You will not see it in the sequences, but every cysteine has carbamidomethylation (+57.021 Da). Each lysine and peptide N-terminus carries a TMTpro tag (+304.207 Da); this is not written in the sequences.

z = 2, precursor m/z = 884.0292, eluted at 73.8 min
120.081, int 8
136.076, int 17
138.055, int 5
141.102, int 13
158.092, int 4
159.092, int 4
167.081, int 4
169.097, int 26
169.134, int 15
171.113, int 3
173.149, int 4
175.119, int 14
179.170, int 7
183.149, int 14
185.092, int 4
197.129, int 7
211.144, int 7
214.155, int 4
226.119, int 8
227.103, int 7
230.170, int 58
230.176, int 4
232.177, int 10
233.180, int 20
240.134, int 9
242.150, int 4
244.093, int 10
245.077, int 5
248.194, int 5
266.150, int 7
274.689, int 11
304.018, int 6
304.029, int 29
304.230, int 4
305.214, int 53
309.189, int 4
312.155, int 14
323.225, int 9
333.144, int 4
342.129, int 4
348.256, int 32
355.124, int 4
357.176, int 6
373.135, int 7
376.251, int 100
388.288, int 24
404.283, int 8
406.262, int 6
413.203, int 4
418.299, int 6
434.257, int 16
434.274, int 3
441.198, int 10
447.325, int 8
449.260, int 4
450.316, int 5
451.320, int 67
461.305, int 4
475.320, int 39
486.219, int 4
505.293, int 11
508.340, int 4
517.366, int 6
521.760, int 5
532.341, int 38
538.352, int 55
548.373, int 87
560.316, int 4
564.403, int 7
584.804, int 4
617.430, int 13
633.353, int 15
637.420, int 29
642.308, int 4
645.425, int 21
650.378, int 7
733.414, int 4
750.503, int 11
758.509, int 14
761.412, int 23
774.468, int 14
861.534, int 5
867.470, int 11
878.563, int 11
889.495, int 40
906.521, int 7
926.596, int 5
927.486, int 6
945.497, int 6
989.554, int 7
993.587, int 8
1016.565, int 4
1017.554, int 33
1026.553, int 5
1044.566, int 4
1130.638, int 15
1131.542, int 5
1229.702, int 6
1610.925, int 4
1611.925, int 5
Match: AVGLEDQIVSK
ID confidence: 99%
PTMs: only the fixed ones
Formula: C66[13C]14H137N15[15N]4O24
Calculated mass: 1766.0435 Da
Error: +0.2 ppm
Bond coverage: 10 of 10
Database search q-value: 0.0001
Taxon: Rattus norvegicus
Observed mass: 1766.044 Da
Stretches of unproven order: none
Assignments: 305.214 -> cleaved tag; 348.256 -> a1; 355.124 -> internal EDQ-18; 357.176 -> internal DQI; 373.135 -> internal EDQ; 376.251 -> b1; 447.325 -> a2; 451.320 -> y1; 475.320 -> b2; 486.219 -> internal LEDQ; 532.341 -> b3; 538.352 -> y2; 617.430 -> a4; 637.420 -> y3; 645.425 -> b4; 750.503 -> y4; 774.468 -> b5; 861.534 -> y5-17; 878.563 -> y5; 889.495 -> b6; 989.554 -> a7; 993.587 -> y6; 1017.554 -> b7; 1130.638 -> b8; 1229.702 -> b9

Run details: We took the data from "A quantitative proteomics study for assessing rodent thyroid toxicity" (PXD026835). Origin (species): Rattus norvegicus. Conditions of this sample: strain: Wistar (RjHan:WI), male; material: liver; fraction: 2. Enzymatic digestion was performed using trypsin. Data were collected with HCD fragmentation on Q Exactive HF.